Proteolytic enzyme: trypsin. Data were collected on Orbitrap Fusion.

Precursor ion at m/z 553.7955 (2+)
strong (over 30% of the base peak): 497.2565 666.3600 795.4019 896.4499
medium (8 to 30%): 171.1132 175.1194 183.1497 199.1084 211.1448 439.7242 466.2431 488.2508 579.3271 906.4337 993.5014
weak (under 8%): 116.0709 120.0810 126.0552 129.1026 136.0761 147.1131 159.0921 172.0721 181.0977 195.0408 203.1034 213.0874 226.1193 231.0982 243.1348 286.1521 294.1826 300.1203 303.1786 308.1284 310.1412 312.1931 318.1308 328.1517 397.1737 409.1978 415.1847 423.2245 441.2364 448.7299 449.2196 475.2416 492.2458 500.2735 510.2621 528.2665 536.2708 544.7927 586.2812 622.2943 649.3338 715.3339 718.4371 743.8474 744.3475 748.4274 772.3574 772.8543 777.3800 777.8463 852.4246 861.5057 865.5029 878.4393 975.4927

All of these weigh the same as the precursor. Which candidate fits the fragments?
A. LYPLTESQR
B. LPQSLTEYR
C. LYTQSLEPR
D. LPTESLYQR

D fits best. How many b and y ions does each candidate match? 4 for A, 6 for B, 3 for C and 14 for D.

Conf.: 0.99
Fragment ions: imm Y = 136.0761; internal PT-CO = 171.1132; y1 = 175.1194; internal PT-H2O = 181.0977; a2 = 183.1497; internal PT = 199.1084; internal TE-CO = 203.1034; b2 = 211.1448; internal TE-H2O = 213.0874; internal TE = 231.0982; y2-NH3 = 286.1521; b3-H2O = 294.1826; internal TES-H2O = 300.1203; y2 = 303.1786; internal PTE-H2O = 310.1412; b3 = 312.1931; internal TES = 318.1308; internal PTE = 328.1517; internal PTES = 415.1847; b4-H2O = 423.2245; y7-H2O++ = 439.7242; b4 = 441.2364; y7++ = 448.7299; y3-NH3 = 449.2196; y3 = 466.2431; y8-H2O++ = 488.2508; internal SLYQ = 492.2458; y8++ = 497.2565; a5 = 500.2735; b5-H2O = 510.2621; b5 = 528.2665; precursor-H2O++ = 544.7927; y4 = 579.3271; y5-NH3 = 649.3338; y5 = 666.3600; y6 = 795.4019; y7-H2O = 878.4393; y7 = 896.4499; y8-H2O = 975.4927; y8 = 993.5014